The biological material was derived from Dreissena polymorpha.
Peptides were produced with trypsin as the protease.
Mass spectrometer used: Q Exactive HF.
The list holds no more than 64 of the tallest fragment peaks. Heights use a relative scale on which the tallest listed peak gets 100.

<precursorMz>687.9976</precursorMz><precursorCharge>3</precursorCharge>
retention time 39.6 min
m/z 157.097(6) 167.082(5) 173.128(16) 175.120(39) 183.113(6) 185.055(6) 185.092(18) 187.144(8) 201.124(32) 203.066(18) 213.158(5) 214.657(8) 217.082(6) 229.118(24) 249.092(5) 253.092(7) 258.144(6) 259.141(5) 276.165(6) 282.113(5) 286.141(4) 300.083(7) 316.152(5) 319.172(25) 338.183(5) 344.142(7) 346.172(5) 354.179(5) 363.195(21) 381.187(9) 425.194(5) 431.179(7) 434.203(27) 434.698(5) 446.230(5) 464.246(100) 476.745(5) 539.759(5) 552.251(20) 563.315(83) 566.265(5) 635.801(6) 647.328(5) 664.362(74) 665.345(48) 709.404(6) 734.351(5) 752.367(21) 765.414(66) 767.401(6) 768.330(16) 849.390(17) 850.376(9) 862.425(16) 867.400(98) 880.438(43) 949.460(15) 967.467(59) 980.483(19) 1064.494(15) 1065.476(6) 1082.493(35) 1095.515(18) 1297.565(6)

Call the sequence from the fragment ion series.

In neutral form, the 3+ precursor at m/z 687.9976 has a mass of 2060.971 Da.

y ions in order from the C-terminus, measured from water plus a proton (19.018):
y1 175.120: +156.102 = R
y2 276.165: +101.045 = T
y3 363.195: +87.030 = S
y4 464.246: +101.051 = T
y5 563.315: +99.069 = V
y6 664.362: +101.047 = T
y7 765.414: +101.052 = T
y8 880.438: +115.024 = D
y9 967.467: +87.029 = S
y10 1082.493: +115.026 = D
MH+ - last y ion: 979.49 = a gap (residues unknown)

The b series is read from the N-terminus and starts from a proton (1.007):
b 157.097: +156.090 = possibly R, or G + V (order not shown)
b 381.187: +224.090 = possibly H + S (order not shown)
b 552.251: +171.064 = possibly G + N (order not shown)
b 665.345: +113.094 = L/I
b 752.367: +87.022 = S
b 867.400: +115.033 = D
b 980.483: +113.083 = L/I
b 1095.515: +115.032 = D
b 1297.565: +202.050 = possibly D + S (order not shown)

What the steps support is <gap 156.090><gap 224.090><gap 171.064>LSDLDSDTTVTSTR; they leave the rest open. I and L are not distinguished.

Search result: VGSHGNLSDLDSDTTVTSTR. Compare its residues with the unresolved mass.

156.090 Da is VG, whose residues add up to 156.090.
224.090 Da is SH, whose residues add up to 224.091.
171.064 Da is GN, whose residues add up to 171.064.
The peptide's calculated mass is 2060.961 Da.

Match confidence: very high
Annotation: 157.10 is b2; 173.13 is int(LS-CO); 175.12 is y1; 183.11 is int(LS-H2O); 185.06 is int(SD-H2O); 201.12 is int(LS); 203.07 is int(SD); 217.08 is int(DT); 229.12 is int(DL); 259.14 is y2-NH3; 276.17 is y2; 316.15 is int(LSD); 344.14 is int(DLD); 346.17 is y3-NH3; 363.20 is y3; 381.19 is b4; 425.19 is b9-H2O++; 431.18 is int(SDLD); 434.20 is b9++; 446.23 is y4-H2O; 464.25 is y4; 552.25 is b6; 563.32 is y5; 647.33 is b7-H2O; 664.36 is y6; 665.35 is b7; 734.35 is b8-H2O; 752.37 is b8; 765.41 is y7; 849.39 is b9-H2O; 850.38 is b17++; 862.43 is y8-H2O; 867.40 is b9; 880.44 is y8; 949.46 is y9-H2O; 967.47 is y9; 980.48 is b10; 1064.49 is y10-H2O; 1065.48 is y10-NH3; 1082.49 is y10; 1095.52 is b11; 1297.57 is b13